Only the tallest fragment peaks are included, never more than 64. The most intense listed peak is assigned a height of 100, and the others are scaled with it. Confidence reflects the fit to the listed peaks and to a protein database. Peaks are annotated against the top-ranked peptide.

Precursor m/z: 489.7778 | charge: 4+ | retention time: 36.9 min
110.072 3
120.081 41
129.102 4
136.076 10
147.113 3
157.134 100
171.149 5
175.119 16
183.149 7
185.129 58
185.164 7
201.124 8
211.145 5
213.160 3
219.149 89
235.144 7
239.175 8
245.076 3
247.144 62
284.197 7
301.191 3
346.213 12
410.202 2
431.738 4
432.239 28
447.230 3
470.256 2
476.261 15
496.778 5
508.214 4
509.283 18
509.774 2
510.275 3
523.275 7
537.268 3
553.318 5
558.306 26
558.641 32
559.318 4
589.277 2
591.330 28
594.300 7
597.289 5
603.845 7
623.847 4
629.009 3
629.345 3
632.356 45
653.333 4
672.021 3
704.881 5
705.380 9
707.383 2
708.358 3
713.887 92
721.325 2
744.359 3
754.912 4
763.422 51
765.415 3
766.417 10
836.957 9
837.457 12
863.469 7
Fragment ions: 175.119 y1, 523.275 y4, 708.358 y6, 496.778 y8²⁺, 553.318 y9²⁺, 603.845 y10²⁺, 632.356 y11²⁺, 713.887 y12²⁺, 476.261 y12³⁺, 763.422 y13²⁺, 509.283 y13³⁺, 836.957 y14²⁺, 558.306 y14³⁺, 591.330 y15³⁺, 185.129 b2, 284.197 b3, 623.847 y11-NH3²⁺, 704.881 y12-H2O²⁺, 705.380 y12-NH3²⁺, 754.912 y13-NH3²⁺, 157.134 a2, 185.164 int LV-CO, 213.160 int LV, 219.149 int VF-CO, 247.144 int VF, 346.213 int VFV, 110.072 imm(H), 120.081 imm(F), 136.076 imm(Y), 558.641 y14³⁺+i, 837.457 y14²⁺+i
Putative peptide: ALVFVYGTLKRGQPNHR - 99%
Modifications: none
Calculated mass: 1955.0853 Da
Matched intensity: 83%
Bond coverage: 11 of 16
Protein match: Gamma-glutamylaminecyclotransferase (GGACT, Q9BVM4)
Species: Homo sapiens
Order taken from the database: A1-L2, K10-R11, G12-Q13, P14-H16

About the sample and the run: Organism(s): Homo sapiens. Protease used: trypsin. Precursors were fragmented using HCD.